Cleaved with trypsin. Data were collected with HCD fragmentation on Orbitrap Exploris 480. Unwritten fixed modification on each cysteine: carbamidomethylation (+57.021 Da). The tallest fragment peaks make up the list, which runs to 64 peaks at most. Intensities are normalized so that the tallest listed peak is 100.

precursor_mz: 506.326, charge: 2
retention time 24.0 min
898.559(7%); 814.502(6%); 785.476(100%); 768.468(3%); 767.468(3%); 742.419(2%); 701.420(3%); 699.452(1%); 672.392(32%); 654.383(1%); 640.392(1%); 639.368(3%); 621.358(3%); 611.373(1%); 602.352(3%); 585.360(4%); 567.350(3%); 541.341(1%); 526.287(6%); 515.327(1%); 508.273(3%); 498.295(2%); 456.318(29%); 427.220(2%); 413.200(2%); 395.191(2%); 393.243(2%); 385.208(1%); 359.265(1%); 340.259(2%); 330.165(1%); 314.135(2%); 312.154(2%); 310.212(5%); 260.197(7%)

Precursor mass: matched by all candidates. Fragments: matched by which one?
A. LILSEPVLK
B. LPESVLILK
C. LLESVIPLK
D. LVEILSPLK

A, which is LILSEPVLK. Number of matched b and y ions: 9 for A, 5 for B, 4 for C and 2 for D.

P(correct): 99%
Fragment matches: y2 260.197, y3 359.265, y4 456.318, y5 585.360, y6 672.392, y7 785.476, y7²⁺ 393.243, y8 898.559, b3 340.259, y5-H2O 567.350, y6-H2O 654.383, y7-H2O 767.468, PVL internal 310.212, LSE-H2O internal 312.154, SEP internal 314.135, LSE internal 330.165, SEPV internal 413.200, LSEP internal 427.220